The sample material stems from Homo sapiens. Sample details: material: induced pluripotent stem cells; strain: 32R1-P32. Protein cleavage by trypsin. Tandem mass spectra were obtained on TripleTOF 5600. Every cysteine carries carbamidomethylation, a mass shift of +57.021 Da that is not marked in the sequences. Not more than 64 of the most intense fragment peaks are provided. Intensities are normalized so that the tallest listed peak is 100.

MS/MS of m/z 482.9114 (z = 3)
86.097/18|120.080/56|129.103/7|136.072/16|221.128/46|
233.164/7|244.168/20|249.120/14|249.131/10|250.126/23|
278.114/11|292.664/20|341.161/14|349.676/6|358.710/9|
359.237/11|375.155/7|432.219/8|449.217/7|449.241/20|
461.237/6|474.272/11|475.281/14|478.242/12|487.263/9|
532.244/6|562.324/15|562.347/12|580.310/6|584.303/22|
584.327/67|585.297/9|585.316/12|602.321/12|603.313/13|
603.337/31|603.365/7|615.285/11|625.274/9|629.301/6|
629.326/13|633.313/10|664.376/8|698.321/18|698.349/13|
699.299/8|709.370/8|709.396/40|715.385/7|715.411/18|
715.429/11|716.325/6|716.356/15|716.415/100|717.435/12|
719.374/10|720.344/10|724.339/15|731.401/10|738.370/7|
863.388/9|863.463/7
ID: KWENGTFPGWPK
Posterior probability: 90%
Modified residues: none
Molecular formula: C70H95N17O17
Calculated monoisotopic mass: 1445.7092 Da
Share of listed intensity explained: 26%
Bond coverage: 5 of 11
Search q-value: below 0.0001
Source protein: Splicing factor 3A subunit 3 (SF3A3, Q12874)
Protein positions: 220-231
Taxon: Homo sapiens
Order not fixed by the main ion series: K1-G5, G9-W10, P11-K12
Ions assigned:
y5 584.327
Imm-F 120.080
y5++ 292.664
y2 244.168
b6-H2O 698.321
internal-PGW 341.161
b5 615.285
y6 731.401
y4 487.263
b7 863.388
b6-NH3 699.299
y1-H2O 129.103
b6 716.325